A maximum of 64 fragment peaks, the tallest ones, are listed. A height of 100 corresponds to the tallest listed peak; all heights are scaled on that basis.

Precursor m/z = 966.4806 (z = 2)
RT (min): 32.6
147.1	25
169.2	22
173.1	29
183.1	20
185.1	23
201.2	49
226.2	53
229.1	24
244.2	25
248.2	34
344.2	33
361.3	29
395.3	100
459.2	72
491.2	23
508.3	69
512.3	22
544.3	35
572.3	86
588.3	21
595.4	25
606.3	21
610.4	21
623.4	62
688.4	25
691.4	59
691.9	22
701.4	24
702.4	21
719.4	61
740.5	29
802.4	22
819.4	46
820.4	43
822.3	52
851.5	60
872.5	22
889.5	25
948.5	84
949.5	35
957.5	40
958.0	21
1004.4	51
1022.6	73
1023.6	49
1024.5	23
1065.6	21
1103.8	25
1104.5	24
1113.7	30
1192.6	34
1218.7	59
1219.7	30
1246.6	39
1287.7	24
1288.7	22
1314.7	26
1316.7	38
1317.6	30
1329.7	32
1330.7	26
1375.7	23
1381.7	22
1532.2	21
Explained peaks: y1+ (147.1), b2-H2O+ (201.2), y2-H2O+ (226.2), y2+ (244.2), y5-NH3+ (512.3), b6+ (688.4), y12++ (691.4), y7+ (740.5), b7+ (819.4), p-H2O++ (957.5), y10+ (1113.7), b10+ (1192.6), a12+ (1375.7), y12+ (1381.7)
First choice: FATC[Carbamidomethyl]AHMPYLPNLATPK
P(correct): 0.99
Could also be: n/a
Molecular formula: C88H134N22O23S2
Calculated mass: 1930.9434 Da
Error: +1.7 ppm
Cleavages seen: 6 of 16
Residues whose order the peaks leave open: F1-A5, P8-L10, P11-T15

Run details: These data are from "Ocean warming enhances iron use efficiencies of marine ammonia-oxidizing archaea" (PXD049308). The specimen is from Nitrosopumilus maritimus SCM1. Conditions of this sample: strain: SCM1; material: whole cells; medium: trace metal clean medium with 1 mM ammonia. Digestion of the proteins employed trypsin. Instrument of acquisition: Orbitrap Fusion. MS2 resolution: low (0.5 m/z tolerance).